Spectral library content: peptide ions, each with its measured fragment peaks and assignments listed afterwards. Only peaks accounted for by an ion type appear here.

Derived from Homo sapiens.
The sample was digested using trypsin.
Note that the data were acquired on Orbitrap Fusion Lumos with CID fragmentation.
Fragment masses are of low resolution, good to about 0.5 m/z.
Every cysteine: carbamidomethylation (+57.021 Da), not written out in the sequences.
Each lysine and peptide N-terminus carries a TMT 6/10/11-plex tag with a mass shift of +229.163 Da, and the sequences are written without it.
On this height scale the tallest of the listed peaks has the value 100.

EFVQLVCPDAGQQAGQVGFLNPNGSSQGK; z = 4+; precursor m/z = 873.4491
423.85 [15] [b5++]; 433.29 [21] [y2]; 502.50 [45] [y8++]; 506.29 [7] [b2]; 559.44 [18] [y9++]; 561.34 [10] [y3]; 648.38 [13] [y4]; 718.06 [47] [y12++]; 733.40 [27] [b4]; 792.33 [25] [y6];
846.54 [26] [b5]; 847.53 [11] [b5 M+1]; 860.12 [34] [y15++]; 895.35 [13] [y16++]; 945.59 [98] [b6]; 946.60 [33] [b6 M+1]; 959.79 [6] [y17++]; 986.50 [7] [y8-NH3]; 1003.50 [44] [y8]; 1004.50 [17] [y8 M+1];
1028.99 [38] [b17++]; 1043.22 [7] [y19-H2O++]; 1052.25 [13] [y19++]; 1105.59 [40] [b7]; 1106.57 [24] [b7 M+1]; 1117.56 [15] [y9]; 1118.62 [9] [y9 M+1]; 1187.84 [25] [b20++]; 1193.84 [100] [y22++]; 1244.80 [14] [b21++];
1273.75 [35] [y23++]
Match probability: 99%

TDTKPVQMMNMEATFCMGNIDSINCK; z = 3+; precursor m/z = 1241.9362
446.32 [24] [b2]; 650.39 [35] [y3]; 680.68 [17] [b8++]; 746.08 [19] [b9++]; 803.06 [47] [b10++]; 850.39 [71] [y5]; 851.44 [43] [y5 M+1]; 868.66 [48] [b11++]; 904.41 [23] [b4]; 933.39 [100] [b12++];
948.45 [13] [y6-NH3]; 965.42 [80] [y6]; 966.39 [30] [y6 M+1]; 1019.30 [74] [b14++]; 1078.66 [18] [y7]; 1083.65 [53] [b15-H2O++ or b6-NH3]; 1100.86 [15] [b6]; 1172.81 [59] [b16++]; 1249.63 [23] [y9]; 1250.64 [21] [y9 M+1];
1380.76 [90] [y10]; 1381.64 [34] [y10 M+1]; 1437.97 [64] [b21++]; 1538.04 [22] [b23++]; 1540.60 [36] [y11]; 1541.66 [23] [y11 M+1]
Match probability: 99%